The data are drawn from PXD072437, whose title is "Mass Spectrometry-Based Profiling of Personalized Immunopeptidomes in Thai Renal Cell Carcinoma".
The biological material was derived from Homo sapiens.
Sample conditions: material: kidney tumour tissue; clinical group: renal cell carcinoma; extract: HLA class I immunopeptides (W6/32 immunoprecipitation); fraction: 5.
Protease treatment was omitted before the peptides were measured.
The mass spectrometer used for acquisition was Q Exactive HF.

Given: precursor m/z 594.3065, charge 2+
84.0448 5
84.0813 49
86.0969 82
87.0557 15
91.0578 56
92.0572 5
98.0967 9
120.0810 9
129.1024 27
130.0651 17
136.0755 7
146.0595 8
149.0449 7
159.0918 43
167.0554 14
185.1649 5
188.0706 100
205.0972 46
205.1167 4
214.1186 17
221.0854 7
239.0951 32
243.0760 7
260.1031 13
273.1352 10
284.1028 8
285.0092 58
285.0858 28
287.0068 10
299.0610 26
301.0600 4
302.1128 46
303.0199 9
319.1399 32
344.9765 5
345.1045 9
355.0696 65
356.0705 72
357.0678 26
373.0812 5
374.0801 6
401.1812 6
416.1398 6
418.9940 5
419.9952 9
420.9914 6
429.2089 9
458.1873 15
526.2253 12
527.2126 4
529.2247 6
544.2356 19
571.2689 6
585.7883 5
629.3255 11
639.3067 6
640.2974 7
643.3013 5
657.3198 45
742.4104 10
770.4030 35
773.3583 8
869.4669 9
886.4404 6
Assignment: KANDDIIVNW
Match confidence: 0.99
PTMs: none
Formula: C53H82N14O17
Bond coverage: 6 of 9
Residues whose order the peaks leave open: K1-D4
Assigned peaks: 205.0972 [y_1], 319.1399 [y_2], 429.2089 [b_4], 544.2356 [b_5], 657.3198 [b_6], 770.4030 [b_7], 869.4669 [b_8], 302.1128 [y_2-NH3], 401.1812 [y_3-NH3], 526.2253 [b_5-H2O], 527.2126 [b_5-NH3], 639.3067 [b_6-H2O], 640.2974 [b_6-NH3], 629.3255 [a_6], 742.4104 [a_7], 585.7883 [precursor-NH3 2+], 345.1045 [int(NDD)], 416.1398 [int(ANDD)], 458.1873 [int(NDDI)], 84.0813 [Imm-K-NH3], 86.0969 [Imm-L/I], 87.0557 [Imm-N], 159.0918 [Imm-W]